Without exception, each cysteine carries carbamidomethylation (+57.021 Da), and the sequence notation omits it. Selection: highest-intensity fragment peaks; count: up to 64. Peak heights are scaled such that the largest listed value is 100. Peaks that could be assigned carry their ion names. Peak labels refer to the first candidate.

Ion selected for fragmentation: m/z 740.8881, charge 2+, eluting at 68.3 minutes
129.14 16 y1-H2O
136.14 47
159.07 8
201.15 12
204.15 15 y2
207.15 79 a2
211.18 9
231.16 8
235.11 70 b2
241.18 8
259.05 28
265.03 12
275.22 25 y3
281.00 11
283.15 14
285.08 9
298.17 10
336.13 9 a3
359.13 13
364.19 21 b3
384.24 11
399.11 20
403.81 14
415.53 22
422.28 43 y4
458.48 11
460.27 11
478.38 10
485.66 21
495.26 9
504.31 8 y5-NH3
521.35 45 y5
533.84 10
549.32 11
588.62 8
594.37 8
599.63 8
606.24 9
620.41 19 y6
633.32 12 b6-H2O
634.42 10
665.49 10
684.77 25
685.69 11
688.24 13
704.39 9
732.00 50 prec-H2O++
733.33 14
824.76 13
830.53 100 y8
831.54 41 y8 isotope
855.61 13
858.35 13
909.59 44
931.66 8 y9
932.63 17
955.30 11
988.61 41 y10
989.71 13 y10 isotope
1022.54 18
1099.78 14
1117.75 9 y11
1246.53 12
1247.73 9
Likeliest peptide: YAEEGTPLVVFAGK - 99%
Theoretical neutral mass: 1479.7609 Da; Error: +0.5 ppm; Share of listed intensity explained: 50%; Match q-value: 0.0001; Order not shown by the fragments: Y1-A2, P7-L8, G13-K14

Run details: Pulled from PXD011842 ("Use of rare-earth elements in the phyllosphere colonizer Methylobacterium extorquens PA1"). The sample was taken from Methylorubrum extorquens PA1. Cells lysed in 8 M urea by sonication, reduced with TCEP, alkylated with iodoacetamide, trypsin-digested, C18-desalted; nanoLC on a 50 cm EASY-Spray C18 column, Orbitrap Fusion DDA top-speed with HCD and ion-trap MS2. Conditions of this sample: strain: PA1; material: bacterial cells; setting: in planta (Arabidopsis thaliana phyllosphere). The peptides result from digestion with trypsin. These are HCD spectra acquired on Orbitrap Fusion. Fragment m/z values are accurate only to about 0.5.